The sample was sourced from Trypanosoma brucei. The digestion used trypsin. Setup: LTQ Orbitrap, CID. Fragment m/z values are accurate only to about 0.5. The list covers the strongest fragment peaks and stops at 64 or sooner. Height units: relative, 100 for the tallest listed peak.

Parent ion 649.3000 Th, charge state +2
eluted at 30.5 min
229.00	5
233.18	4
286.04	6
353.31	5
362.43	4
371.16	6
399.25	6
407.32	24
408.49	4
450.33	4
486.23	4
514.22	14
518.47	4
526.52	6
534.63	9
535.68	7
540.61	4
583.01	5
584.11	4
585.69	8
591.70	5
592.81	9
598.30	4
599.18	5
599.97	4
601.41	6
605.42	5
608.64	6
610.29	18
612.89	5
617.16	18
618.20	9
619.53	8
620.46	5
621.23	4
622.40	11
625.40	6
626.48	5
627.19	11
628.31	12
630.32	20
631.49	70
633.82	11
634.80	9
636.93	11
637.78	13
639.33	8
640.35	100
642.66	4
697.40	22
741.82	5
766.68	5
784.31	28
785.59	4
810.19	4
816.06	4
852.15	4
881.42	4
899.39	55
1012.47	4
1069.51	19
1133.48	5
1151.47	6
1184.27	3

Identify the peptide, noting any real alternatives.
#1 IDGLDSSTM[Oxidation]NTK: very strong, 99%

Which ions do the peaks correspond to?
b(2) (229.00); b(3) (286.04); a(4) (371.16); b(4) (399.25); y(8)^2 (450.33); a(5) (486.23); b(5) (514.22); y(11)^2 (592.81); b(6) (601.41); y(5) (610.29); parent-18^2 (640.35); y(6) (697.40); y(7) (784.31); y(8)-18 (881.42); y(8) (899.39); y(9) (1012.47); y(10) (1069.51); b(11)-18 (1133.48); b(11) (1151.47)

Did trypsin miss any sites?
No site was missed.

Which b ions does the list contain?
b2, b3, b4, b5, b6 and b11.

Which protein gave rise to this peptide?
Esag5 (BES33S02, G1CRK9), residues 411 to 422; it is shared, with other genes numbering 2.